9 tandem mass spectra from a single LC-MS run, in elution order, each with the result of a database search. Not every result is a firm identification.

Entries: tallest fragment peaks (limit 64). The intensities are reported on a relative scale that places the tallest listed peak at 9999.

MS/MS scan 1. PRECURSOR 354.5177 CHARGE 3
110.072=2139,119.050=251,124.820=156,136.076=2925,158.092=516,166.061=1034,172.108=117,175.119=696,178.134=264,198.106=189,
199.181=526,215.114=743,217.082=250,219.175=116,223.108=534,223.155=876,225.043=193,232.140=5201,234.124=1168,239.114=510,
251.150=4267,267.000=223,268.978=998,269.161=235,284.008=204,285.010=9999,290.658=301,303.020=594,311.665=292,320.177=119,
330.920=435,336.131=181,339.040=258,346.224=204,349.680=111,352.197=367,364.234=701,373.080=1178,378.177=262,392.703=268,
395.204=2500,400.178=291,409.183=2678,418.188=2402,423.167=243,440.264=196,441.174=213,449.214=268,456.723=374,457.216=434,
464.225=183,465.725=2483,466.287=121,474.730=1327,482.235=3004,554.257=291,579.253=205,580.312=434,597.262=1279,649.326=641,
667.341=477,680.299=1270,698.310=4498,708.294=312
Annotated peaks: 175.12 y1 | 232.14 y2 | 395.20 y3 | 198.11 y3++ | 482.24 y4 | 597.26 y5 | 698.31 y6 | 418.19 y7++ | 474.73 y8++ | 364.23 b3 | 580.31 b5 | 290.66 b5++ | 667.34 b6 | 158.09 y1-NH3 | 215.11 y2-NH3 | 378.18 y3-NH3 | 464.23 y4-H2O | 579.25 y5-H2O | 680.30 y6-H2O | 409.18 y7-H2O++ | 465.73 y8-H2O++ | 346.22 b3-H2O | 649.33 b6-H2O | 199.18 a2 | 217.08 internal TD | 223.16 internal LH-CO | 239.11 internal HT | 251.15 internal LH | 352.20 internal LHT | 441.17 internal HTDS | 110.07 H immonium | 136.08 Y immonium
Candidates:
1) LLHTDSYGR: 99%

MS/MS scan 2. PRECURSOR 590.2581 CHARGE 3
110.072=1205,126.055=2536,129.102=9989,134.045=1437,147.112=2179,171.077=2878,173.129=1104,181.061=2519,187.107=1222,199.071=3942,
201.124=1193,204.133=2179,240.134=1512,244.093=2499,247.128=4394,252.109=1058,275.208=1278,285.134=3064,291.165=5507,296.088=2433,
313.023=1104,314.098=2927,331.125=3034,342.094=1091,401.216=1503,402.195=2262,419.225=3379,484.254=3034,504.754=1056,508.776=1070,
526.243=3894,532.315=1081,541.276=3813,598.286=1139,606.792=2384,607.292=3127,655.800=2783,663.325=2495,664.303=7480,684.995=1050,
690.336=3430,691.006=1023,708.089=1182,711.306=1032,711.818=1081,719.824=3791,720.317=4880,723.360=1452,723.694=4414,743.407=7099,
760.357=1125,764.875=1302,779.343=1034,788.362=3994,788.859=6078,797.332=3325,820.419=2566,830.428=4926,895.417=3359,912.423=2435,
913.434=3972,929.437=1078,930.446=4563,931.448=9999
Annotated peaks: 147.11 y1 | 204.13 y2 | 291.17 y3 | 419.23 y4 | 532.32 y5 | 743.41 y7 | 830.43 y8 | 484.25 y9++ | 541.28 y10++ | 606.79 y11++ | 664.30 y12++ | 199.07 b2 | 314.10 b3 | 129.10 y1-H2O | 187.11 y2-NH3 | 401.22 y4-H2O | 402.20 y4-NH3 | 598.29 y11-NH3++ | 655.80 y12-NH3++ | 719.82 y13-NH3++ | 181.06 b2-H2O | 296.09 b3-H2O | 171.08 a2 | 331.13 internal SDQ | 110.07 H immonium | 607.29 y11++ 13C
Candidates:
1) (pyro)-QSDQDMNHSPNIQSGK: 99%

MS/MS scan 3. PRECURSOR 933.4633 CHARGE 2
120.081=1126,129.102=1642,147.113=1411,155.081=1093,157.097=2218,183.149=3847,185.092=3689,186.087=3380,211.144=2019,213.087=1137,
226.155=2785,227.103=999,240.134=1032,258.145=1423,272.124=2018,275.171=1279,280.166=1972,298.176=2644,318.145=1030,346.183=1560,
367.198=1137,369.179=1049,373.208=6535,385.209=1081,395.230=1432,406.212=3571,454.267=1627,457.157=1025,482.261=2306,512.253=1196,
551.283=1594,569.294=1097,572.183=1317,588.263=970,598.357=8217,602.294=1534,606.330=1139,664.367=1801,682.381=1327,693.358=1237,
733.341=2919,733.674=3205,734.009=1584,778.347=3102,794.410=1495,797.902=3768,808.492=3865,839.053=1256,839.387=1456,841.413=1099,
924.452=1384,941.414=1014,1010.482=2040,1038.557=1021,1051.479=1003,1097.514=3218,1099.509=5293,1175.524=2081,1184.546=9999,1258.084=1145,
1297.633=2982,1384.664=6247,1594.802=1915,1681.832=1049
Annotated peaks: 147.11 y1 | 275.17 y2 | 406.21 y3 | 606.33 y5 | 693.36 y6 | 794.41 y7 | 1010.48 y9 | 1097.51 y10 | 1184.55 y11 | 1297.63 y12 | 1384.66 y13 | 1594.80 y15 | 797.90 y15++ | 1681.83 y16 | 841.41 y16++ | 185.09 b2 | 272.12 b3 | 369.18 b4 | 482.26 b5 | 569.29 b6 | 682.38 b7 | 129.10 y1-H2O | 258.15 y2-NH3 | 551.28 b6-H2O | 664.37 b7-H2O | 157.10 a2 | 454.27 a5 | 924.45 p-H2O++ | 183.15 internal PI-CO | 211.14 internal PI | 280.17 internal SPI-H2O | 298.18 internal SPI | 385.21 internal SPIS | 395.23 internal PSPI
Candidates:
1) SPSPISISSSETSSIMQK: 99%

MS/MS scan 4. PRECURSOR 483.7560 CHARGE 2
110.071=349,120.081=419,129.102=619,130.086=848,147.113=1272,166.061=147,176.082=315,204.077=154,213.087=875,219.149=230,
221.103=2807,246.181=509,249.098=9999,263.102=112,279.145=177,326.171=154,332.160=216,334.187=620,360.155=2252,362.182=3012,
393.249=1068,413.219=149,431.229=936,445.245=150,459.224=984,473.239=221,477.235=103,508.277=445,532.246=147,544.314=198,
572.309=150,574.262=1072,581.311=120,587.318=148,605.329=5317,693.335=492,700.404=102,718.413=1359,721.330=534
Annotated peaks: 147.11 y1 | 246.18 y2 | 393.25 y3 | 508.28 y4 | 605.33 y5 | 718.41 y6 | 249.10 b2 | 362.18 b3 | 574.26 b5 | 721.33 b6 | 129.10 y1-H2O | 130.09 y1-NH3 | 587.32 y5-H2O | 700.40 y6-H2O | 221.10 a2 | 334.19 a3 | 693.34 a6 | 213.09 internal PD | 263.10 internal DF | 326.17 internal LPD | 360.16 internal PDF | 459.22 internal PDFV | 473.24 internal LPDF | 110.07 H immonium | 120.08 F immonium
Candidates:
1) (pyro)-QHLPDFVK: 99%

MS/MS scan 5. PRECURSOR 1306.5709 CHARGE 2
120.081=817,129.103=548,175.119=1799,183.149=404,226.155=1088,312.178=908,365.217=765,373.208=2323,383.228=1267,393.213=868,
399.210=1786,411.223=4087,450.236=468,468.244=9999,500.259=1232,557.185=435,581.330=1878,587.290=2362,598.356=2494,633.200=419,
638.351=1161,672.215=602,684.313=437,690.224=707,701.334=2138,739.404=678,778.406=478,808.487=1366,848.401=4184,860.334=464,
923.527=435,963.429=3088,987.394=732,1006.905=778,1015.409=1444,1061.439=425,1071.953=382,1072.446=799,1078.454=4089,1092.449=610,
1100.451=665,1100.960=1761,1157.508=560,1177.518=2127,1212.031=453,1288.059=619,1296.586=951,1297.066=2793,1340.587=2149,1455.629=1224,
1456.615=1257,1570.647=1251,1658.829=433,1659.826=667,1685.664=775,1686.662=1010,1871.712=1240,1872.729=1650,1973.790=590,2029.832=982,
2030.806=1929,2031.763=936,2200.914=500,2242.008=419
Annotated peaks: 175.12 y1 | 312.18 y2 | 399.21 y3 | 500.26 y4 | 587.29 y5 | 701.33 y6 | 848.40 y7 | 963.43 y8 | 1078.45 y9 | 1177.52 y10 | 1340.59 y11 | 1455.63 y12 | 1570.65 y13 | 1685.66 y14 | 1871.71 y16 | 1015.41 y18++ | 1071.95 y19++ | 1100.45 y20++ | 684.31 y6-NH3 | 1061.44 y9-NH3 | 120.08 F immonium | 1072.45 y19++ 13C | 1686.66 y14 13C | 1872.73 y16 13C
Candidates:
1) (ac)-IGSLGLGTGEDDDYVDDFNSTSHR: 99%

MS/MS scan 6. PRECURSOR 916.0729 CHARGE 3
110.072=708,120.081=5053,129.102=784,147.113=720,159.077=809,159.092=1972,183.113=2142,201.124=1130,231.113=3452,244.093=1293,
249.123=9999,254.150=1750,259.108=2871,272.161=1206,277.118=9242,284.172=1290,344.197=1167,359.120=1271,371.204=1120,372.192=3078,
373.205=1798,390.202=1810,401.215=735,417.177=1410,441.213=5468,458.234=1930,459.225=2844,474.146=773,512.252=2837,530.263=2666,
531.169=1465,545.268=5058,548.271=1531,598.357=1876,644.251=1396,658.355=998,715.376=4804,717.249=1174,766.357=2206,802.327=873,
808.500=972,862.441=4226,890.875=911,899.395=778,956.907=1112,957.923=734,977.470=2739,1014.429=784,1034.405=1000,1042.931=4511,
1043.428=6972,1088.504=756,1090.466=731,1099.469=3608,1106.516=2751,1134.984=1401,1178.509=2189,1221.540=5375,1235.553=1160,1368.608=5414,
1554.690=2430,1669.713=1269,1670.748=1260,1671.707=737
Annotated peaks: 147.11 y1 | 284.17 y2 | 371.20 y3 | 458.23 y4 | 545.27 y5 | 658.36 y6 | 715.38 y7 | 862.44 y8 | 977.47 y9 | 1106.52 y10 | 1221.54 y11 | 1368.61 y12 | 1554.69 y13 | 1669.71 y14 | 899.40 y15++ | 956.91 y16++ | 1014.43 y17++ | 1042.93 y18++ | 1099.47 y19++ | 1134.98 y20++ | 1178.51 y21++ | 277.12 b2 | 390.20 b3 | 548.27 b5 | 129.10 y1-H2O | 441.21 y4-NH3 | 1088.50 y10-H2O | 890.88 y15-NH3++ | 1034.41 y18-NH3++ | 1090.47 y19-H2O++ | 259.11 b2-H2O | 372.19 b3-H2O | 459.23 b4-H2O | 530.26 b5-H2O | 249.12 a2 | 159.08 internal SA | 183.11 internal LS-H2O | 201.12 internal LS | 244.09 internal DQ | 254.15 internal LSA-H2O | 272.16 internal LSA | 359.12 internal DDQ | 474.15 internal DDQD | 110.07 H immonium | 120.08 F immonium | 159.09 W immonium | 1043.43 y18++ 13C
Candidates:
1) EFLSALGDDQDWFDEDFGLSSSHK picked at isotope +1: 90%

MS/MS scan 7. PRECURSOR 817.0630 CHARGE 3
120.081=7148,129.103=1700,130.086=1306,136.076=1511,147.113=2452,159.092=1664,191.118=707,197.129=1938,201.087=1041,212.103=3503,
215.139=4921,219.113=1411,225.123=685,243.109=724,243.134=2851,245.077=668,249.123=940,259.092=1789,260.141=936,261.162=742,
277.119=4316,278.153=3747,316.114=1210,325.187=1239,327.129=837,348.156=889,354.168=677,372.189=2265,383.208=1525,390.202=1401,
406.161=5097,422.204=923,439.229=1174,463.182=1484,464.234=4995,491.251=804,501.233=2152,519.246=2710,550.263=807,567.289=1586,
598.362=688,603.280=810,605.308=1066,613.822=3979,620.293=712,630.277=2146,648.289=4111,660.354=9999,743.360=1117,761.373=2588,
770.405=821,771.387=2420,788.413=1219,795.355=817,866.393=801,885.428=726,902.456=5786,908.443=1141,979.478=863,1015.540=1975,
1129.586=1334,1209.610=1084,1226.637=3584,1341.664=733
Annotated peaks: 147.11 y1 | 278.15 y2 | 464.23 y3 | 660.35 y5 | 788.41 y6 | 902.46 y7 | 1015.54 y8 | 1129.59 y9 | 1226.64 y10 | 613.82 y10++ | 1341.66 y11 | 243.13 b2 | 390.20 b3 | 519.25 b4 | 648.29 b5 | 761.37 b6 | 908.44 b7 | 979.48 b8 | 129.10 y1-H2O | 130.09 y1-NH3 | 260.14 y2-H2O | 885.43 y7-NH3 | 1209.61 y10-NH3 | 605.31 y10-NH3++ | 225.12 b2-H2O | 372.19 b3-H2O | 501.23 b4-H2O | 630.28 b5-H2O | 743.36 b6-H2O | 215.14 a2 | 491.25 a4 | 620.29 a5 | 191.12 internal FA-CO | 197.13 internal PV | 201.09 internal AE | 212.10 internal PN | 219.11 internal FA | 243.11 internal NQ | 245.08 internal ED | 249.12 internal FE-CO | 259.09 internal EE | 261.16 internal IF | 277.12 internal FE | 316.11 internal AED | 325.19 internal PNL | 327.13 internal DPN | 348.16 internal FAE | 383.21 internal PVW | 406.16 internal FEE | 439.23 internal PNLN | 463.18 internal FAED | 567.29 internal PNLNQ | 120.08 F immonium | 159.09 W immonium
Candidates:
1) EIFEEIFAEDPNLNQPVWMK: 99%

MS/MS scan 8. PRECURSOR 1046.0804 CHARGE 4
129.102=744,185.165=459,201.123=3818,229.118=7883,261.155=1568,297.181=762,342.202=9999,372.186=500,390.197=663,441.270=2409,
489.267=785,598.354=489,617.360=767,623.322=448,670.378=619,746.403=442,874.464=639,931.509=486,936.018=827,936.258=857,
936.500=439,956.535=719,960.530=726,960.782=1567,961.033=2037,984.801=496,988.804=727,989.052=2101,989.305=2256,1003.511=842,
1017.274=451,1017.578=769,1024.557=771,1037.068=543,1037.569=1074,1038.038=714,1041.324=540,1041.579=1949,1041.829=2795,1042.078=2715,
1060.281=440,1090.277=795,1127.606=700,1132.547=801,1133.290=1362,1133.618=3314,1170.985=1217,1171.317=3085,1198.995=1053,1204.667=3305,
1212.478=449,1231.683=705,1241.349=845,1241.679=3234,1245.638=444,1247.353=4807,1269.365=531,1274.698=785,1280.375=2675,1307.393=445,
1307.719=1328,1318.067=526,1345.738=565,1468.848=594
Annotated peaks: 261.16 y2 | 390.20 y3 | 489.27 y4 | 617.36 y5 | 746.40 y6 | 874.46 y7 | 1003.51 y8 | 1132.55 y9 | 1245.64 y10 | 623.32 y10++ | 1090.28 y29+++ | 1133.29 y30+++ | 1170.99 y31+++ | 1204.67 y32+++ | 1247.35 y33+++ | 1280.38 y34+++ | 960.53 y34++++ | 1318.07 y35+++ | 988.80 y35++++ | 229.12 b2 | 342.20 b3 | 441.27 b4 | 670.38 b6 | 1307.39 b35+++ | 129.10 y1-H2O | 372.19 y3-H2O | 201.12 a2 | 1041.32 p-H2O++++ | 1041.58 p-NH3++++ | 960.78 y34++++ 13C | 961.03 y34++++ 13C2 | 989.05 y35++++ 13C | 989.31 y35++++ 13C2 | 1041.83 p-NH3++++ 13C | 1042.08 p-NH3++++ 13C2 | 1133.62 y30+++ 13C | 1171.32 y31+++ 13C | 1307.72 b35+++ 13C
Candidates:
1) DLLVQTLENSGVLNRIKAELRAAVFLALEEQEKVENK picked at isotope +1: 80%

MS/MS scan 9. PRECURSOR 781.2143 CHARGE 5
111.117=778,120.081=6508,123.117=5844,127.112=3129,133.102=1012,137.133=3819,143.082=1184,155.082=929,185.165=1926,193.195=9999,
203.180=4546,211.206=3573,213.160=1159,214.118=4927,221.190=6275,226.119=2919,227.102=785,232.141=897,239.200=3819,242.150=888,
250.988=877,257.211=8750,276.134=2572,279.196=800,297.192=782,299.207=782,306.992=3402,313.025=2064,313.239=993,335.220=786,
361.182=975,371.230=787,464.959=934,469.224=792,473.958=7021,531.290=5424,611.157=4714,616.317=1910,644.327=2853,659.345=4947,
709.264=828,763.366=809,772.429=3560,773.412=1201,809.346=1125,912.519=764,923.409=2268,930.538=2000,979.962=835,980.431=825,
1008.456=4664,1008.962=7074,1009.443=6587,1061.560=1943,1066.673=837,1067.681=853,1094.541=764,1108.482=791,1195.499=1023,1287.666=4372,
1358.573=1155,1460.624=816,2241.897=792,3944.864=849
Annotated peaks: 232.14 y2 | 361.18 y3 | 531.29 y5 | 659.35 y6 | 772.43 y7 | 1061.56 y10 | 1287.67 y12 | 644.33 y12++ | 213.16 b2 | 371.23 b4 | 930.54 b9 | 912.52 b9-H2O | 185.17 a2 | 120.08 F immonium
Candidates:
1) LVASLVAEFLQFFNLDFTLAVFQPETSTLQGLEGR picked at isotope +1: 75%
2) LVASLVAEFLQFFN(deam)LDFTLAVFQPETSTLQGLEGR: 5%

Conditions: Species sampled: Homo sapiens. The proteins had been digested by trypsin. Peptide fragmentation: HCD.